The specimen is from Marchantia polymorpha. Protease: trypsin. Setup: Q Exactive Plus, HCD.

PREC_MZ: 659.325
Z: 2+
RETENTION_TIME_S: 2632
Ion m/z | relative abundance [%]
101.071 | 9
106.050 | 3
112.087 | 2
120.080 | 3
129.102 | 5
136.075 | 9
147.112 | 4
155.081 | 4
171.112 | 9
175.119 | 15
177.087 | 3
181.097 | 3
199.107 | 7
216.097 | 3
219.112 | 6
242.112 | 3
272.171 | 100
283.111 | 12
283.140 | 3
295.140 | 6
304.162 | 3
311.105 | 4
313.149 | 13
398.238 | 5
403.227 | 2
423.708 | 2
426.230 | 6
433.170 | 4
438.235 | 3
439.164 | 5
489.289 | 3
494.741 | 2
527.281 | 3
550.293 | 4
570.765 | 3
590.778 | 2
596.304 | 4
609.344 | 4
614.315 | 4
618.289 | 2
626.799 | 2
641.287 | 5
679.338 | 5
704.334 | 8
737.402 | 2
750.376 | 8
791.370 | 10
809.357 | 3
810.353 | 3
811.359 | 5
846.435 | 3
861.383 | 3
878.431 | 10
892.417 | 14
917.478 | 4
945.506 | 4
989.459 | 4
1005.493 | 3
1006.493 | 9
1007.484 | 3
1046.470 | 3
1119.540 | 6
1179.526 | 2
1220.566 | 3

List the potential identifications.
PTNLTSPGYDPR
Assignment confidence: very strong, 99%

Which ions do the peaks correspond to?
{"175.119": "y1", "272.171": "y2", "704.334": "y6", "791.370": "y7", "892.417": "y8", "1005.493": "y9", "1119.540": "y10", "199.107": "b2", "313.149": "b3", "426.230": "b4", "527.281": "b5", "614.315": "b6", "1046.470": "b10", "494.741": "y9-NH3^2", "181.097": "b2-H2O", "295.140": "b3-H2O", "596.304": "b6-H2O", "750.376": "b8-H2O", "171.112": "a2", "398.238": "a4", "155.081": "int PG", "216.097": "int TN", "242.112": "int SPG", "433.170": "int PGYD", "112.087": "imm R-NH3", "136.075": "imm Y"}

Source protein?
Nudix hydrolase domain-containing protein (AXG93_4324s1400, A0A176W185), residues 213 to 224.

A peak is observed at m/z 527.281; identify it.
The peak at m/z 527.281 comes from b5, that is, the first 5 residues (PTNLT), charge 1+.

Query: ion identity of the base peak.
The peak at m/z 272.171 is the ion y2, which here means the last 2 residues (PR), charge 1+.

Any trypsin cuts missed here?
The peptide contains none.